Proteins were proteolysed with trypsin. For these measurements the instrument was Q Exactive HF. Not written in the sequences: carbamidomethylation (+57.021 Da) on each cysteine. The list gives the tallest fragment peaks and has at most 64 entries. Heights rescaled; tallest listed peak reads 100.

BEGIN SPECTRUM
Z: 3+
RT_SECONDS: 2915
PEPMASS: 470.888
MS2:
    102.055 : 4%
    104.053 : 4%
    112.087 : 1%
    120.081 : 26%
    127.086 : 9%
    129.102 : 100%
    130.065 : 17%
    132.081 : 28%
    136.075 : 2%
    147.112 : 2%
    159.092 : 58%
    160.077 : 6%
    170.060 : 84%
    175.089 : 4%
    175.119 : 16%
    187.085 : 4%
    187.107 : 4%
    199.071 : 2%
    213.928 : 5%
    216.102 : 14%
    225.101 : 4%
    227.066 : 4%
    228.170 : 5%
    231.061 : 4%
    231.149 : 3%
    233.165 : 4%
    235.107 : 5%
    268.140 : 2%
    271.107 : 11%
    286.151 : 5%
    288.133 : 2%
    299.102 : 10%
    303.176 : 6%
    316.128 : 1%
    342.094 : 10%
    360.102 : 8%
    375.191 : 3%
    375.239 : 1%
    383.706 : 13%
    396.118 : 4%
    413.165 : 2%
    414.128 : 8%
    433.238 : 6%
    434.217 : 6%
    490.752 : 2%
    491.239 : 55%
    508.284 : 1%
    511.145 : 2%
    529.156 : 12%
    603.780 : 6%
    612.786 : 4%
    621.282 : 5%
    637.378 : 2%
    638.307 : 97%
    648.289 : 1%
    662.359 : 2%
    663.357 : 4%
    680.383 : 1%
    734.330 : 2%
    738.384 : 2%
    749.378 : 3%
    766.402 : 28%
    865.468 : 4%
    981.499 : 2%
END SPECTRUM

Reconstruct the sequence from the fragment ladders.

Precursor record: m/z 470.888 | charge 3+ | neutral mass 1409.642 Da.

y series from the C-terminal end, starting value H2O + H+ (19.018):
y1 175.119: +156.101 = R
y2 303.176: +128.057 = Q
y3 434.217: +131.041 = M
y4 491.239: +57.022 = G
y5 638.307: +147.068 = F
y6 766.402: +128.095 = K
y7 865.468: +99.066 = V
How far from the last y ion to MH+? 545.18 = a gap (residues unknown)

Together the steps give <545.18>VKFGMQR, with each open stretch written as its mass.

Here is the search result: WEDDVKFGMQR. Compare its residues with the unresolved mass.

545.18 = WEDD (calculated 545.176)
Total: 1409.640 Da calculated, 1409.642 Da from the precursor.

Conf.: 99%
Peak labels:
102.055,imm. E
104.053,imm. M
112.087,imm. R-NH3
120.081,imm. F
159.092,imm. W
175.119,y1+
228.170,internal-VK
231.061,internal-DD
286.151,y2-NH3+
288.133,a2+
303.176,y2+
316.128,b2+
342.094,internal-EDD-H2O
360.102,internal-EDD
375.191,y6-NH3++
375.239,internal-VKF
383.706,y6++
433.238,y7++
434.217,y3+
490.752,y8++
491.239,y4+
603.780,y10-H2O++
612.786,y10++
621.282,y5-NH3+
638.307,y5+
749.378,y6-NH3+
766.402,y6+
865.468,y7+